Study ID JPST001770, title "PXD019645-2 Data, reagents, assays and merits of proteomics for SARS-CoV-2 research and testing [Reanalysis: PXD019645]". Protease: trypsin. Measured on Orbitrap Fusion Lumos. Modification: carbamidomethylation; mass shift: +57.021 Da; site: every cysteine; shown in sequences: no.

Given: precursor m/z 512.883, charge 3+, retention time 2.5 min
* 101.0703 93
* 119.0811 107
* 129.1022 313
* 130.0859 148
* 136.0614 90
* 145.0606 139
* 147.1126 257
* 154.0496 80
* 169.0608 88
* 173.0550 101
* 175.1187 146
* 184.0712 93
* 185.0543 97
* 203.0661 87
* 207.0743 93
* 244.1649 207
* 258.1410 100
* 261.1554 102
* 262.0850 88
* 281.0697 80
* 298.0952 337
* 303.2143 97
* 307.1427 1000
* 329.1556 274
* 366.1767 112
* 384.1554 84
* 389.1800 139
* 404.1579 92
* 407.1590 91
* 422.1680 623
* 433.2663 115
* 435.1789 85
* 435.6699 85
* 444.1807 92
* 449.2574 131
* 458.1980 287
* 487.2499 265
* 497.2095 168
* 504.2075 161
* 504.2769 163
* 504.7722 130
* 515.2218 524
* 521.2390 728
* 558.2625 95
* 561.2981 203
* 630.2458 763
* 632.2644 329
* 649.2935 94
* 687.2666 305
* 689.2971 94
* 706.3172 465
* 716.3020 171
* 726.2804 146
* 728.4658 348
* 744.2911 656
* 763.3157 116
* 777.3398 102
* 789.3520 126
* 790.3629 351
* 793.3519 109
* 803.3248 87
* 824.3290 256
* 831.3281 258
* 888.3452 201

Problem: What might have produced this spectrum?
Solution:
  RGDEGDGGSGQVDCK [99%]

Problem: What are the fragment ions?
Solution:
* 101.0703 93 immonium Q
* 119.0811 107 n/a
* 129.1022 313 y1-H2O
* 130.0859 148 y1-NH3
* 136.0614 90 n/a
* 145.0606 139 int(GS)
* 147.1126 257 y1
* 154.0496 80 n/a
* 169.0608 88 n/a
* 173.0550 101 int(GD)
* 175.1187 146 n/a
* 184.0712 93 n/a
* 185.0543 97 n/a
* 203.0661 87 n/a
* 207.0743 93 n/a
* 244.1649 207 n/a
* 258.1410 100 n/a
* 261.1554 102 n/a
* 262.0850 88 n/a
* 281.0697 80 n/a
* 298.0952 337 n/a
* 303.2143 97 n/a
* 307.1427 1000 y2
* 329.1556 274 b3
* 366.1767 112 n/a
* 384.1554 84 n/a
* 389.1800 139 n/a
* 404.1579 92 y3-H2O
* 407.1590 91 b9-H2O++
* 422.1680 623 y3
* 433.2663 115 n/a
* 435.1789 85 n/a
* 435.6699 85 b10-H2O++
* 444.1807 92 n/a
* 449.2574 131 n/a
* 458.1980 287 b4
* 487.2499 265 n/a
* 497.2095 168 b5-H2O
* 504.2075 161 y4-NH3
* 504.2769 163 n/a
* 504.7722 130 n/a
* 515.2218 524 b5
* 521.2390 728 y4
* 558.2625 95 n/a
* 561.2981 203 n/a
* 630.2458 763 b6
* 632.2644 329 y5-NH3
* 649.2935 94 y5
* 687.2666 305 b7
* 689.2971 94 y6-NH3
* 706.3172 465 y6
* 716.3020 171 n/a
* 726.2804 146 b8-H2O
* 728.4658 348 n/a
* 744.2911 656 b8
* 763.3157 116 n/a
* 777.3398 102 n/a
* 789.3520 126 n/a
* 790.3629 351 n/a
* 793.3519 109 y7
* 803.3248 87 a9
* 824.3290 256 n/a
* 831.3281 258 b9
* 888.3452 201 b10